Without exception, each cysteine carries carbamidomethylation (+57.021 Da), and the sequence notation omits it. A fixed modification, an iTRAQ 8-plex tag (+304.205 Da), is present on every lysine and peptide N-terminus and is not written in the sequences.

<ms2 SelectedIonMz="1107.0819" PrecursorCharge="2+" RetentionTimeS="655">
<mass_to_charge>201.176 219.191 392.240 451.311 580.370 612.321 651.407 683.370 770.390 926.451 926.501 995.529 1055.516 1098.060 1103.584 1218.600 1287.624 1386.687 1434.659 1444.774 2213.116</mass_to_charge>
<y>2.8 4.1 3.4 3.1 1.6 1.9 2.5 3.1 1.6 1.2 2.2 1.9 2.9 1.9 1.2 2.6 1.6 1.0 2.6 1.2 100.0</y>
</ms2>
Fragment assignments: y1 +K = 451.311 | y2 +E = 580.370 | y3 +A = 651.407 | y6 +SEQ = 995.529 | y8 +EY = 1287.624 | y9 +V = 1386.687 | b1 +S = 392.240 | b3 +YG = 612.321 | b4 +A = 683.370 | b5 +S = 770.390 | b7 +GV = 926.501 | b8 +E = 1055.516 | b9 +Y = 1218.600 | b11 +SE = 1434.659 | precursor-H2O^2 = 1098.060
Proposed sequence: SYGASGVEYSEQAEK (high)
Modifications: only the fixed ones
Precursor mass error: +17.3 ppm
Neutral mass: 2212.149 Da
Order not fixed by the main ion series: Y2-G3, S10-E11

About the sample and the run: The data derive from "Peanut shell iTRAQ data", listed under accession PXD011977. The biological source of the sample is Arachis hypogaea. Experimental condition: run type: fraction series; material: shell; extract: high-pH reversed-phase peptide fraction; itraq channels: mixed treatment conditions. The protein sample was treated with trypsin for digestion. Measurements were performed with TripleTOF 5600 as the instrument.